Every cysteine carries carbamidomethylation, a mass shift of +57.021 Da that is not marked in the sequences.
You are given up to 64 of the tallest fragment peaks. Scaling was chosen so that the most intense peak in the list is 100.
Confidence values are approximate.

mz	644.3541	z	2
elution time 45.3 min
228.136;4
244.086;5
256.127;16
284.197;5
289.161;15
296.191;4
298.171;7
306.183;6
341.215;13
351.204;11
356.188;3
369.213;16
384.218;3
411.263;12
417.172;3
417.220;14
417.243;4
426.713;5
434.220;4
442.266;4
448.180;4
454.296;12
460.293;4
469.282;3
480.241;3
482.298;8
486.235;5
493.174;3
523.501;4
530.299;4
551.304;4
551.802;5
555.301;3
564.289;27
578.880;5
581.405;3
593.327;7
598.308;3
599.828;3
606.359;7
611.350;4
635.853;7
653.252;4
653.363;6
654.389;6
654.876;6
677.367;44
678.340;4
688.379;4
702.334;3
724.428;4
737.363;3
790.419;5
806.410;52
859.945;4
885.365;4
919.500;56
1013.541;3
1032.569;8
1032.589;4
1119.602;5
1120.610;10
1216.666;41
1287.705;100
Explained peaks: 289.161 = y3, 417.220 = y4, 564.289 = y5, 677.367 = y6, 806.410 = y7, 919.500 = y8, 1032.589 = y9, 1119.602 = y10, 1216.666 = y11, 256.127 = b3, 369.213 = b4, 482.298 = b5, 611.350 = b6, 724.428 = b7, 551.304 = y10-H2O(2+), 551.802 = y10-NH3(2+), 599.828 = y11-H2O(2+), 351.204 = b4-H2O, 593.327 = b6-H2O, 228.136 = a3, 635.853 = p-NH3(2+), 1287.705 = p
Likeliest peptide: APSILELFQGGR (high, 99%)
Chemical formula: C58H94N16O17
Theoretical neutral mass: 1286.6983 Da
Precursor mass error: -3.6 ppm
Matched intensity: 67%
Cleavages seen: 9 of 11
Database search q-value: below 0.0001
Source protein: TonB-dependent outer membrane receptor (CCNA_01695, A0A0H3C771)
Neutral mass: 1286.694 Da
Order not fixed by the main ion series: G10-R12

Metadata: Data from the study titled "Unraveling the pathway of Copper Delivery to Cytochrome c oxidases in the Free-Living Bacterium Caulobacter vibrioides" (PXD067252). Source species: Caulobacter vibrioides NA1000. Experimental condition: strain: NA1000; material: whole cells. Cleaved with trypsin. Analysis was carried out on timsTOF Pro.